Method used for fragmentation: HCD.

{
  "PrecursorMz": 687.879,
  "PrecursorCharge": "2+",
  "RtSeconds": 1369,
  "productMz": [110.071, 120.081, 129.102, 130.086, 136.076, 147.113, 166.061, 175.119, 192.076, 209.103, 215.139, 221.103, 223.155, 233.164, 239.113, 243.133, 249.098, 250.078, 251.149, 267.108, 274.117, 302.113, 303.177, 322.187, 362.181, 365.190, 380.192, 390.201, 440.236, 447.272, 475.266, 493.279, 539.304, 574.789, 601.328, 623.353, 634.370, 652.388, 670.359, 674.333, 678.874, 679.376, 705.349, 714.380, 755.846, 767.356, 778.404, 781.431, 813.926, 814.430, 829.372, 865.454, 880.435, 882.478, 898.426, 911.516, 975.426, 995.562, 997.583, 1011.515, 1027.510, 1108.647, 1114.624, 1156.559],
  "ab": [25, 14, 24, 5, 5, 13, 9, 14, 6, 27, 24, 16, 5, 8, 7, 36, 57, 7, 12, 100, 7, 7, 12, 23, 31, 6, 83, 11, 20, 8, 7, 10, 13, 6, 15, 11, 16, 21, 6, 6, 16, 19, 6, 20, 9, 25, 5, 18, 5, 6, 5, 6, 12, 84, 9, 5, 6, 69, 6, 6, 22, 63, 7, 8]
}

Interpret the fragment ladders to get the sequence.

For the precursor at m/z 687.879 in charge state 2+, the neutral mass is 1373.743 Da.

y series read C-terminus first; origin at water plus a proton (19.018):
y1 175.119: +156.101 = R
y2 303.177: +128.058 = Q
y3 440.236: +137.059 = H
y4 539.304: +99.068 = V
y5 652.388: +113.084 = L/I
y6 781.431: +129.043 = E
y7 882.478: +101.047 = T
y8 995.562: +113.084 = L/I
y9 1108.647: +113.085 = L/I
Delta mass, final y ion to intact peptide (MH+): 266.10 = a gap that may be E + H (this step gives no order)

Take a proton (1.007) as the start and read the b series from the N-terminus:
b2 267.108: +266.101 = a gap that may be E + H (this step gives no order)
b3 380.192: +113.084 = L/I
b4 493.279: +113.087 = L/I

That gives (266.101 Da)LLTELVHQR; these steps do not settle the rest. Each L may be isoleucine.

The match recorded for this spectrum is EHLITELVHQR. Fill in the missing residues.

266.101 Da is EH, whose residues add up to 266.102.
Peptide mass: 1373.742 Da (calculated).

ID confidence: confident
Identified fragments: 175.119 (y1+), 303.177 (y2+), 440.236 (y3+), 539.304 (y4+), 652.388 (y5+), 781.431 (y6+), 882.478 (y7+), 995.562 (y8+), 1108.647 (y9+), 623.353 (y10++), 267.108 (b2+), 380.192 (b3+), 493.279 (b4+), 865.454 (y7-NH3+), 249.098 (b2-H2O+), 475.266 (b4-H2O+), 705.349 (b6-H2O+), 239.113 (a2+), 678.874 (precursor-H2O++), 215.139 (int(IT)), 223.155 (int(HL-CO)), 243.133 (int(EL)), 251.149 (int(HL)), 365.190 (int(VHQ)), 110.071 (imm H), 679.376 (precursor-H2O++ isotope)